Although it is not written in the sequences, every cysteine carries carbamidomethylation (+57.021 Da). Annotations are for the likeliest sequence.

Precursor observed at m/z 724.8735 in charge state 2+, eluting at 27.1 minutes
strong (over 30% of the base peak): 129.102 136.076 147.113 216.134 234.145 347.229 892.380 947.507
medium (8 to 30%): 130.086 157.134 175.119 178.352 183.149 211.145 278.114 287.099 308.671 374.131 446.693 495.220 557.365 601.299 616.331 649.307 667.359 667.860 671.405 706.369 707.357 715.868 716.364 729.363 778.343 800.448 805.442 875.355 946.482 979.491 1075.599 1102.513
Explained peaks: 147.11 is y1 +K | 234.15 is y2 +S | 347.23 is y3 +L | 557.37 is y5 +PI | 671.41 is y6 +N | 800.45 is y7 +E | 667.36 is y12^2 | 287.10 is b3 +DGN | 374.13 is b4 +S | 778.34 is b7 +KFE | 892.38 is b8 +N | 446.69 is b8^2 | 495.22 is b9^2 +P | 1102.51 is b10 +I | 129.10 is y1-H2O | 130.09 is y1-NH3 | 216.13 is y2-H2O | 875.36 is b8-NH3 | 715.87 is precursor-H2O^2 | 716.36 is precursor-NH3^2 | 183.15 is internal PI-CO | 211.15 is internal PI | 667.86 is y12^2 iso1
Matches:
1. DGNSKFENPILSK - almost certain
Modified residues: none | Explained intensity: 67% | Bond coverage: 10 of 12 | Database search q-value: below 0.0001 | Observed mass: 1447.732 Da | Order not fixed by the main ion series: G2-N3, K5-F6

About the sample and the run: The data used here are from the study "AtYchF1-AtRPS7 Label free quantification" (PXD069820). The sample was prepared from Arabidopsis thaliana. Total protein from 11-day-old whole seedlings, chloroform-methanol precipitation, urea lysis, DTT/iodoacetamide, overnight tryptic digestion, C18 desalting; label-free LC-MS/MS on an Orbitrap Fusion Lumos. Enzyme: trypsin. Fragmentation was carried out by HCD, with Orbitrap Fusion Lumos as the instrument.